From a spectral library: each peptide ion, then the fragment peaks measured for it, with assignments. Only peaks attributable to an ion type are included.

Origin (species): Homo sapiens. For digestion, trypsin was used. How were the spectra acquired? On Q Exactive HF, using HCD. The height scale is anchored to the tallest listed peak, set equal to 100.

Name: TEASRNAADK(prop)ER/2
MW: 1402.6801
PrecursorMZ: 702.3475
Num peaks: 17
112.087 10 imm R-NH3
175.119 87 y1
203.103 21 a2
231.098 45 b2
488.283 99 y3
587.303 91 y10++
603.307 11 y4
674.347 15 y5
693.337 28 parent-H2O++
693.842 51 parent-NH3++
745.381 16 y6
859.420 21 y7
916.411 100 b9
1085.534 13 y9-NH3
1100.546 12 b10
1156.563 20 y10-NH3
1229.567 25 b11
Confidence in the match: 0.90

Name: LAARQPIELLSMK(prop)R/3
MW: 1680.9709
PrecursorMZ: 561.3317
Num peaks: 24
157.134 15 a2
175.119 20 y1
185.129 10 b2
201.124 5 LS internal
270.666 8 b5++
319.195 12 b6++
342.216 8 y2-NH3
359.242 8 y2
375.736 7 b7++
412.265 7 b4
440.256 15 b8++
490.282 16 y3
496.804 9 b9++
540.326 31 b5
577.314 100 y4
690.398 53 y5
749.433 31 y12++
784.952 20 y13++
803.483 26 y6
851.514 9 a8
879.507 63 b8
914.508 9 y7-H2O
932.526 42 y7
992.592 24 b9
Confidence in the match: 0.90

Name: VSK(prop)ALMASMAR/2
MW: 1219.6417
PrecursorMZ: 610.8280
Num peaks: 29
157.134 13 AL-CO internal
159.113 9 a2
175.120 10 y1
185.128 2 AL internal
187.108 7 b2
228.171 9 K(prop)A-CO internal
246.157 5 y2
254.151 5 SK(prop)-H2O internal
256.166 9 K(prop)A internal
272.160 15 SK(prop) internal
325.186 5 SK(prop)A-H2O internal
343.198 21 SK(prop)A internal
353.221 41 b3-H2O
369.251 9 K(prop)AL internal
371.232 10 b3
377.199 4 y3
424.255 3 b4-H2O
442.268 10 b4
456.282 6 SK(prop)AL internal
464.230 15 y4
517.778 10 y9++
535.267 35 y5
555.352 4 b5
561.296 4 y10++
666.308 64 y6
779.391 83 y7
850.429 100 y8
1034.549 17 y9
1121.585 10 y10
Confidence in the match: 0.90

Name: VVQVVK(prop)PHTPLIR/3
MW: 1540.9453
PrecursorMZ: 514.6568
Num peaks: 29
171.150 70 a2
175.120 18 y1
199.146 19 b2
199.181 16 LI-CO internal
200.140 11 VQ-CO internal
227.176 5 LI internal
228.135 17 VQ internal
235.119 8 PH internal
284.198 9 VK(prop) internal
309.193 5 b3-H2O
327.205 17 b3
359.722 7 y6-H2O++
368.728 7 y6++
383.265 7 VVK(prop) internal
408.249 12 y7-H2O++
417.254 18 y7++
498.342 20 y4
509.315 16 y8++
558.852 9 y9++
599.387 14 y5
608.385 12 y10++
663.406 15 y11-H2O++
663.905 33 y11-NH3++
672.419 9 y11++
736.452 8 y6
815.481 7 y7-H2O
833.502 100 y7
1017.621 11 y8
1116.699 12 y9
Confidence in the match: 0.90